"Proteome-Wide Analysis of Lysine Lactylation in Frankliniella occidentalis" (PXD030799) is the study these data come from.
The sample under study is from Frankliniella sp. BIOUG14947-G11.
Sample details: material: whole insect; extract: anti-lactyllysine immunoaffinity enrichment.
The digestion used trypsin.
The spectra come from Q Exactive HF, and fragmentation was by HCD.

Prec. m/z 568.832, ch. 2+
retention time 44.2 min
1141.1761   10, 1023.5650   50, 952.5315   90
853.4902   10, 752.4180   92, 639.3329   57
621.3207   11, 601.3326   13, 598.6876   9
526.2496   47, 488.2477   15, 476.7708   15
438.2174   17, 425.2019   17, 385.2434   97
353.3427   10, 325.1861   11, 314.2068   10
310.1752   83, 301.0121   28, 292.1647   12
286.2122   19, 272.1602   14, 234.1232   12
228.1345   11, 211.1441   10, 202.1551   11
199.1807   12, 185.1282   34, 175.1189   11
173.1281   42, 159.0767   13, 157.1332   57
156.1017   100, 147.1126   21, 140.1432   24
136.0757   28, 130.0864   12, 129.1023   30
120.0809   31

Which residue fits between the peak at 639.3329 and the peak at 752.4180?
Delta = 113.0851; match: leucine or isoleucine (L/I) (residue mass 113.0841).

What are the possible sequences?
* LAK(lac)LLTDYK 90%

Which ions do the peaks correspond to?
y1-H2O 129.1023, y1-NH3 130.0864, Y immonium 136.0757, y1 147.1126, a2 157.1332, b2 185.1282, internal AK(lac) 272.1602, internal K(lac)L-CO 286.2122, y2-H2O 292.1647, y2 310.1752, internal K(lac)L 314.2068, b3 385.2434, y3 425.2019, y7^2 476.7708, y4 526.2496, y5-H2O 621.3207, y5 639.3329, y6 752.4180, y7 952.5315, y8 1023.5650

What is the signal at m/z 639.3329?
The peak at m/z 639.3329 comes from y5, that is, the last 5 residues (LTDYK), charge 1+.

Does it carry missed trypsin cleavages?
It has none.

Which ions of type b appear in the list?
b2 and b3.